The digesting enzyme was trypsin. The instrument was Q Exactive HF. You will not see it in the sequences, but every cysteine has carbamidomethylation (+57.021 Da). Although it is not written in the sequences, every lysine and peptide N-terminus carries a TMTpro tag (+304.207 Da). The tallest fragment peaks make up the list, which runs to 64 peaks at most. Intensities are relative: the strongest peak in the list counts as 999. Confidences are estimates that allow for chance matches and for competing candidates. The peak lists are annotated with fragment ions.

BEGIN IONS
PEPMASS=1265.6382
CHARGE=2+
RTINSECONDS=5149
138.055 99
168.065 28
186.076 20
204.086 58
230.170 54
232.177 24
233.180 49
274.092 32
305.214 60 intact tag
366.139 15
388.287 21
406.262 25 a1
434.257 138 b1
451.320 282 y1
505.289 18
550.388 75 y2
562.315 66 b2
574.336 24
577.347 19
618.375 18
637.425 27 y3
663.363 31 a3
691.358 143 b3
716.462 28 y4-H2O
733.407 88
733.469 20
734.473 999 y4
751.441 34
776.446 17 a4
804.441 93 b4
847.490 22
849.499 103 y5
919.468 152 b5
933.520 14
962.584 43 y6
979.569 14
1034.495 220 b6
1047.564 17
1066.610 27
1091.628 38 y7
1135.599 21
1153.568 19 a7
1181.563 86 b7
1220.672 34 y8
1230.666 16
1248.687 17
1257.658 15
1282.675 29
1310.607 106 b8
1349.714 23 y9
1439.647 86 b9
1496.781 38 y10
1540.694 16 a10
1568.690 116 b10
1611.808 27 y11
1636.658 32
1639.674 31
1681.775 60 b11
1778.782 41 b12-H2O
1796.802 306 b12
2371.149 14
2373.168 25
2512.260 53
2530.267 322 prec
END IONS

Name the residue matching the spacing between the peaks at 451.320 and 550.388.
The match is valine (V): gap 99.068, residue mass 99.068.

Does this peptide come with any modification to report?
The answer is no.

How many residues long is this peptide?
The peptide has 16 residues.

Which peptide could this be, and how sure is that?
#1 EQELDDFEEELDPSVK (99%)